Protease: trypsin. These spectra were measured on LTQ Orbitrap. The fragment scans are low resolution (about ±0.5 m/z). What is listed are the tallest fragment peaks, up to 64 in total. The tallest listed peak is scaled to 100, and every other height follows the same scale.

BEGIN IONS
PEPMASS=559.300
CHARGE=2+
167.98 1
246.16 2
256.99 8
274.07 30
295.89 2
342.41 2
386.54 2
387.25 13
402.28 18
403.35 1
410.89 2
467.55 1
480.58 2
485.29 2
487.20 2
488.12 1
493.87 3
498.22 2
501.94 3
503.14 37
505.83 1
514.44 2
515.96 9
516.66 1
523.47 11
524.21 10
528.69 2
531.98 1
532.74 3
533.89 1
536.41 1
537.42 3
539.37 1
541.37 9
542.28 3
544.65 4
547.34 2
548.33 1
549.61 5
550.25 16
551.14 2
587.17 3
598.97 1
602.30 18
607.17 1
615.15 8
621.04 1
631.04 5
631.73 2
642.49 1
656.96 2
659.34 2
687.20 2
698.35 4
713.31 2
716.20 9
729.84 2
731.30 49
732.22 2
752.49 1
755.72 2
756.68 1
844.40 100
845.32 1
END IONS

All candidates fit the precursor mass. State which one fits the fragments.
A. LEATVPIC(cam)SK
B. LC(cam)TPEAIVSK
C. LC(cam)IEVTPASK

C.

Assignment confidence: 99%
Annotation: 402.28: y4, 503.14: y5, 602.30: y6, 731.30: y7, 844.40: y8, 274.07: b2, 387.25: b3, 515.96: b4, 615.15: b5, 716.20: b6, 485.29: y5-H2O, 698.35: b6-H2O, 587.17: a5, 550.25: parent-H2O++, 403.35: y4 isotope, 732.22: y7 isotope, 845.32: y8 isotope